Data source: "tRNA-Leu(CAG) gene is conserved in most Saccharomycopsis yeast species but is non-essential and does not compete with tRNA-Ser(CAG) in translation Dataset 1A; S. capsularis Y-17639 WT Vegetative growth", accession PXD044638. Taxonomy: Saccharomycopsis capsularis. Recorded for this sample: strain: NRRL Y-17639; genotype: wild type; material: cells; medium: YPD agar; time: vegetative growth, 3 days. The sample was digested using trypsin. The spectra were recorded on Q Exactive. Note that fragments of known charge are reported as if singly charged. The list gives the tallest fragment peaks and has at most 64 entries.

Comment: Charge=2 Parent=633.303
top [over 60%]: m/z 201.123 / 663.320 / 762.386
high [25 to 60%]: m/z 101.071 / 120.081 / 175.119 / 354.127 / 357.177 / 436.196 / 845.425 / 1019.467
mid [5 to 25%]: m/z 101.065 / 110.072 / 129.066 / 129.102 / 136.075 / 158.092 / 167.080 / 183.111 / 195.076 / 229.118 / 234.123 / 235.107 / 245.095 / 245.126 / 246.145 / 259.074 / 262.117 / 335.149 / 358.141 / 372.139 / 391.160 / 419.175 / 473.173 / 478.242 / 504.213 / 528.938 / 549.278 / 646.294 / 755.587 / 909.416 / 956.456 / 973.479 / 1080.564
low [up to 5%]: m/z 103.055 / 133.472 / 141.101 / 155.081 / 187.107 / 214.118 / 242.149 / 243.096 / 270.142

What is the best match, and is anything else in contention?
DLQM[+15.9949]VNITC[+57.0215]R - almost certain

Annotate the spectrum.
- a2, 201.12
- y5, 663.32
- y6, 762.39
- y3, 436.20
- imm Q, 101.07
- y7-CH4SO, 845.43
- y8-H2O, 1019.47
- b3, 357.18
- y1, 175.12
- y4, 549.28
- b2, 229.12
- y7, 909.42
- y2, 335.15
- y8-CH4SO, 973.48
- y1-NH3, 158.09
- b4, 504.21
- y5-NH3, 646.29
- y3-NH3, 419.18
- internal-LQ, 242.15
- internal-VN, 214.12

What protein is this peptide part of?
Prohibitin (DASC09_060330, A0AAV5QVF0, Saccharomycopsis crataegensis), residues 113 to 122.